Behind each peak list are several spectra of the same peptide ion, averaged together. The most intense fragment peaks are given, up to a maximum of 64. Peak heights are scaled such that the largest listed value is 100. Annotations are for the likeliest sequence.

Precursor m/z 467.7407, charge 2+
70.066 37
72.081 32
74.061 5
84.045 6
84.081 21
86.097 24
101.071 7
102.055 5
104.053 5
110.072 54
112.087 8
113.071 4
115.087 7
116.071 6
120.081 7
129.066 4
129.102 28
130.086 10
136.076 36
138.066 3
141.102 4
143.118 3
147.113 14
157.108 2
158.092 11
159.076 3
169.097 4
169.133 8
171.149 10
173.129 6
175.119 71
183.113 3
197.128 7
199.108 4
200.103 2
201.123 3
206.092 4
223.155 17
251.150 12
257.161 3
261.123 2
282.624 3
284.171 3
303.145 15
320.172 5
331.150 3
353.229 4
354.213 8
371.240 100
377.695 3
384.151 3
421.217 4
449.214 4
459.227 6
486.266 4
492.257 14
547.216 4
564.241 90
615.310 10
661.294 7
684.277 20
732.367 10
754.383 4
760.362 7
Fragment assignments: 70.07 (imm P) | 72.08 (imm V) | 84.05 (imm E-H2O) | 102.06 (imm E) | 112.09 (imm R-NH3) | 136.08 (imm Y) | 157.11 (y1-H2O+) | 158.09 (y1-NH3+) | 169.13 (int. PV-CO) | 175.12 (y1+) | 197.13 (int. PV) | 257.16 (y2-NH3+) | 282.62 (b4++) | 303.15 (b2-NH3+) | 320.17 (b2+) | 331.15 (b5++) | 353.23 (y3-H2O+) | 354.21 (y3-NH3+) | 371.24 (y3+) | 377.70 (y6-NH3++) | 421.22 (a3+) | 449.21 (b3+) | 459.23 (prec-NH3++) | 486.27 (y4+) | 547.22 (b4-NH3+) | 564.24 (b4+) | 615.31 (y5+) | 661.29 (b5+) | 732.37 (a6+) | 754.38 (y6-NH3+) | 760.36 (b6+)
Call: YREDPVR (confidence 0.98)
Modifications: none
Intensity explained: 62%
Bond coverage: 5 of 6
Protein: Poly(A) polymerase I (pcnB, P0ABF1)
Residues: 202-208

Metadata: Sample organism: Escherichia coli. Precursor fragmentation: HCD.